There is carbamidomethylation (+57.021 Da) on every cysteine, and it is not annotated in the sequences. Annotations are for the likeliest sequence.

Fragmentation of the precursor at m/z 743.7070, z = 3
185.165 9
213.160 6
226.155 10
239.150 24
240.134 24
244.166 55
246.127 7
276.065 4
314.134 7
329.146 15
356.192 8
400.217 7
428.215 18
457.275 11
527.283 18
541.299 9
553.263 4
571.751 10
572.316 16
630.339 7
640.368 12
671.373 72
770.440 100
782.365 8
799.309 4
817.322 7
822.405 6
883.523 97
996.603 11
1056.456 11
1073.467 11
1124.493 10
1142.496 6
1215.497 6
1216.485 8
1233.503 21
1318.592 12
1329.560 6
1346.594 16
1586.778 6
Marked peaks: [(244.166, "y2 +PK"), (457.275, "y4 +NV"), (671.373, "y6 +VD"), (770.440, "y7 +V"), (883.523, "y8 +I"), (996.603, "y9 +I"), (1073.467, "b10"), (1233.503, "b11 +C"), (1346.594, "b12 +I"), (226.155, "y2-H2O"), (239.150, "b2-H2O"), (240.134, "b2-NH3"), (553.263, "b5-NH3"), (782.365, "b7-H2O"), (1056.456, "b10-NH3"), (1215.497, "b11-H2O"), (1216.485, "b11-NH3"), (1329.560, "b12-NH3"), (1318.592, "a12"), (185.165, "int IV-CO"), (213.160, "int IV"), (276.065, "int DC"), (314.134, "int PSE"), (329.146, "int VDN"), (428.215, "int VVDN")]
First choice: QKPSETEGTDCIIVVDNVPK
Probability: 90%
PTMs: only the fixed ones
Molecular formula: C94H157N25O35S
Monoisotopic mass: 2228.0995 Da
Error: -0.1 ppm
Explained intensity: 81%
Bonds covered: 7 of 19
Protein match: RRM domain-containing protein (NEMVEDRAFT_v1g113484, A7SCN6)
Location: 9-28
Order not shown by the fragments: Q1-D10, V15-D16, N17-V18, P19-K20

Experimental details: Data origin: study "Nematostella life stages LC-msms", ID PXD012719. Source organism: Nematostella vectensis. Proteolysis was carried out with trypsin. Instrument for these spectra: Q Exactive. Fragment peaks have been charge-reduced to 1+ wherever their charge could be determined.